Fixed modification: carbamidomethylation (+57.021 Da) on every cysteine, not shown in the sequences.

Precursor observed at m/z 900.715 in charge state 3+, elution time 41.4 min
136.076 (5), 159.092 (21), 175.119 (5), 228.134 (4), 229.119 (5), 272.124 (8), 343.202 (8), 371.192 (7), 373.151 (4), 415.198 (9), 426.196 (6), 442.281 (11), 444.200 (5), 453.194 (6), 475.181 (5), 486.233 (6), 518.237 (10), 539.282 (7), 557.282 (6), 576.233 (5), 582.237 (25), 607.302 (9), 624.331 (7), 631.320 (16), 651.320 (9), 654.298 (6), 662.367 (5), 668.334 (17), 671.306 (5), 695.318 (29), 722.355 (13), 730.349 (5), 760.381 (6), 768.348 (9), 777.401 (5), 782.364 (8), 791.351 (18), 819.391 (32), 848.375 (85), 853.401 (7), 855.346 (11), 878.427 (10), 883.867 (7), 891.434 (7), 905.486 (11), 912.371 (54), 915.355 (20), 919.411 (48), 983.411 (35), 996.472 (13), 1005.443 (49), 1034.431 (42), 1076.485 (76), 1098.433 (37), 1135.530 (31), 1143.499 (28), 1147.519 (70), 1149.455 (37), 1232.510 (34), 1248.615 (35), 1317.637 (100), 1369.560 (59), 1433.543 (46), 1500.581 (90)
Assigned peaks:
175.119,y1
453.194,y3
582.237,y4
695.318,y5
855.346,y6
912.371,y7
983.411,y8
1098.433,y9
1433.543,y12
915.355,y15++
229.119,b2
415.198,b3
486.233,b4
671.306,b6
518.237,y4-CH4SO
631.320,y5-CH4SO
791.351,y6-CH4SO
848.375,y7-CH4SO
919.411,y8-CH4SO
1034.431,y9-CH4SO
1500.581,y13-CH4SO
373.151,int. DWA
136.076,immonium Y
159.092,immonium W
ID: LDWAANLSHQMGYDDAGCIEMM(ox)R
Confidence: possible
Alternatives: LDWAANLSHQMGYDDAGCIEM(ox)MR, possible
Protein: Citrate synthase (PPAR00522_LOCUS15355, A0A6U0X887)

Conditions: The sample under study is from Polytomella sp. SAG 198.80. The study asks which metabolic pathways let the non-photosynthetic green alga Polytomella sp. assimilate butyrate, a volatile fatty acid found in dark fermentation effluents. Cells were grown on acetate or butyrate at 1 gC/L, sampled in exponential phase and compared by label-free quantitative proteomics, with three biological replicates per carbon source. Experimental condition: strain: SAG 198.80; material: cells; medium: HBP medium with butyrate (1 gC/L); time: exponential growth phase. Enzyme used for proteolysis: trypsin. Mass spectrometer used: Q Exactive HF.